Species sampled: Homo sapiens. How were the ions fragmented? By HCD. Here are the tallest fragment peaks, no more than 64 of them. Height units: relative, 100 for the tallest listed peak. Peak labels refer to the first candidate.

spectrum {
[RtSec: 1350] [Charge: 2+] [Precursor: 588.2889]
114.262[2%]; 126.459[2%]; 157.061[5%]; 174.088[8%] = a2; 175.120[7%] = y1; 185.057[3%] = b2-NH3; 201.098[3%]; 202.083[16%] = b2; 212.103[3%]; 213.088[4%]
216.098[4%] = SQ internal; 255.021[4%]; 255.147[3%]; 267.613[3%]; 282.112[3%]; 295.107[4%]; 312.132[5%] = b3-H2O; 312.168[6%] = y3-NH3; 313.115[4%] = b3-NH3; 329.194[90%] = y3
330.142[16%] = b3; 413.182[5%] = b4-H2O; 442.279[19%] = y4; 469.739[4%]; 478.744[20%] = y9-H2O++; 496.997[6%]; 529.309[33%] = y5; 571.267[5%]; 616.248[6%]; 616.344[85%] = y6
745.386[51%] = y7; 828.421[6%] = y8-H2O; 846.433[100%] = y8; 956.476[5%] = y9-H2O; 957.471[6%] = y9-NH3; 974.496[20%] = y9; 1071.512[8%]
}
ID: NSQTESSLPGR
Match probability: 0.99
Molecular formula: C46H78N16O20
Error: +4.6 ppm
Explained intensity: 88%
Cleavages seen: 8 of 10
Observed mass: 1174.563 Da
Order taken from the database: N1-S2, P9-G10